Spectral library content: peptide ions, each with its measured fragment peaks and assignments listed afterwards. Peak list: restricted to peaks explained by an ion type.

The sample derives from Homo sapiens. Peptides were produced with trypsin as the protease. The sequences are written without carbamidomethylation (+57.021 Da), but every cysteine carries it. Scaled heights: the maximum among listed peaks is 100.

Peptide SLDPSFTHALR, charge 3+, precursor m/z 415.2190
86.097 43 imm. L/I
110.072 11 imm. H
120.081 25 imm. F
173.129 100 a2
175.119 19 y1
185.092 19 internal PS
201.122 27 b2
213.088 5 internal DP
299.177 6 y5^2+
300.120 5 internal DPS
359.240 7 y3
372.711 10 y6^2+
407.223 7 y7-H2O^2+
464.754 22 y8^2+
496.300 10 y4
597.347 14 y5
744.416 14 y6
831.448 14 y7
Posterior probability: 0.99

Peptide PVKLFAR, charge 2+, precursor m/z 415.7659
70.066 100 imm. P
72.081 17 imm. V
84.081 20 imm. K-NH3
86.097 23 imm. L/I
112.087 3 imm. R-NH3
120.081 20 imm. F
158.092 2 y1-NH3
169.133 84 a2
175.119 16 y1
197.128 21 b2
228.170 7 internal VK
246.155 3 y2
309.191 7 y5-NH3^2+
317.703 9 y5^2+
325.223 2 b3
367.238 5 y6^2+
393.223 17 y3
438.304 4 b4
506.308 30 y4
617.373 2 y5-NH3
634.402 52 y5
733.471 9 y6
Posterior probability: 0.99